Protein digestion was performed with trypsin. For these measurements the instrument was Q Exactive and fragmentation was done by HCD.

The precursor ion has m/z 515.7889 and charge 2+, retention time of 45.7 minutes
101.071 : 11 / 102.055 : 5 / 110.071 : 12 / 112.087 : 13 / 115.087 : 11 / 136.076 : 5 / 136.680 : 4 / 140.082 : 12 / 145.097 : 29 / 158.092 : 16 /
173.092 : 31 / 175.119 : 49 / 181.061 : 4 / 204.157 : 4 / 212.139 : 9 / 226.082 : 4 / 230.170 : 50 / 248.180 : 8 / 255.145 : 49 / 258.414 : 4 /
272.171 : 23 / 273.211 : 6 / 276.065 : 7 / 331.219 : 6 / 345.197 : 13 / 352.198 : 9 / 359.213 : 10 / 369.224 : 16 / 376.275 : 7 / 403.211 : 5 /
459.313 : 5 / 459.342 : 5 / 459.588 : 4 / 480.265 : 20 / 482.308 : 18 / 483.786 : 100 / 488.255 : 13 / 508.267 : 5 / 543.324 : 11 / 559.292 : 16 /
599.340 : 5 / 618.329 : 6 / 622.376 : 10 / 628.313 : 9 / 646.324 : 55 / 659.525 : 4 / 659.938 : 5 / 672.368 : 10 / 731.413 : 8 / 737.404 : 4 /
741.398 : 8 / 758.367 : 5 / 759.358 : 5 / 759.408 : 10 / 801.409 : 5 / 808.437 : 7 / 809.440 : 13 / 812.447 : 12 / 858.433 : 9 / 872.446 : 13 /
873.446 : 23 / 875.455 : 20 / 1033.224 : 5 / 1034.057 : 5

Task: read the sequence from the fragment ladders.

A neutral mass of 1029.563 Da follows from the precursor at m/z 515.7889 with charge 2+.

y series, C-terminal residue first, counted from water plus a proton (19.018):
y1 175.119: +156.101 = R
y2 272.171: +97.052 = P
y? 543.324: +271.153 = residues not identified by this step
y? 672.368: +129.044 = E
Difference between MH+ and the last y ion: 358.20 = E with the terminal +229.16

Stepping through the b ions from the N-terminus, beginning from a proton (1.007):
b1 359.213: +358.206 = E with the terminal +229.16
b2 488.255: +129.042 = E
b3 559.292: +71.037 = A
b4 646.324: +87.032 = S
b5 759.408: +113.084 = L/I
From the last b ion to the whole peptide (MH+, less water): 253.15 = tentatively P + R, order unknown

Peptide matched to the spectrum: (+229.16)-EEASIPR, computed mass 1029.566 Da. The ladders do not distinguish L from I.

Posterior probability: 0.99
Assignments:
  102.055 imm E
  112.087 imm R-NH3
  158.092 y1-NH3
  175.119 y1
  230.170 intact tag
  255.145 y2-NH3
  272.171 y2
  331.219 a1
  359.213 b1
  488.255 b2
  543.324 y5
  559.292 b3
  618.329 a4
  628.313 b4-H2O
  646.324 b4
  672.368 y6
  731.413 a5
  741.398 b5-H2O
  759.408 b5